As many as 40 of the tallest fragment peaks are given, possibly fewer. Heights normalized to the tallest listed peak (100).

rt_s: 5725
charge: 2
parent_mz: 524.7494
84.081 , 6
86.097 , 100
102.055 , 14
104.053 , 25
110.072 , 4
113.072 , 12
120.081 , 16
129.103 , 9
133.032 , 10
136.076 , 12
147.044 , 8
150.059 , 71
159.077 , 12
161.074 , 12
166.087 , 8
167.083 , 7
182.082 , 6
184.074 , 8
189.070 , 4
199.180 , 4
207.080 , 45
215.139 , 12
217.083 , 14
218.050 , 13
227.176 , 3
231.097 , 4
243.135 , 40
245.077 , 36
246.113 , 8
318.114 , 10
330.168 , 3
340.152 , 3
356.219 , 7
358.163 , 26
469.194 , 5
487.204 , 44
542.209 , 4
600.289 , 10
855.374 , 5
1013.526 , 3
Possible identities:
1) DELEIIEGM, almost certain
Theoretical neutral mass: 1047.4794 Da; Precursor error: +4.6 ppm; Backbone bonds with an ion: 6 of 8; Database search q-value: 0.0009; Organism: Homo sapiens; Residues the ladder does not order: D1-E2, I6-E7
Peak annotations:
- immonium L/I, 86.097
- y1, 150.059
- y2, 207.080
- b4, 487.204
- internal EL, 243.135
- b2, 245.077
- b3, 358.163
- immonium M, 104.053
- a2, 217.083
- immonium E, 102.055
- internal EL-CO, 215.139
- y3-H2O, 318.114
- b5, 600.289
- internal LEI, 356.219
- b4-H2O, 469.194
- internal II-CO, 199.180
- y2-H2O, 189.070
- b3-H2O, 340.152
- internal II, 227.176
- a3, 330.168

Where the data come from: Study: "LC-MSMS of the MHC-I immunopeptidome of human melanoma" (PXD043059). This one is from Homo sapiens. Sample details: extract: MHC class I immunoprecipitated peptides. Measurement was carried out with no protease digestion. The instrument was orbitrap.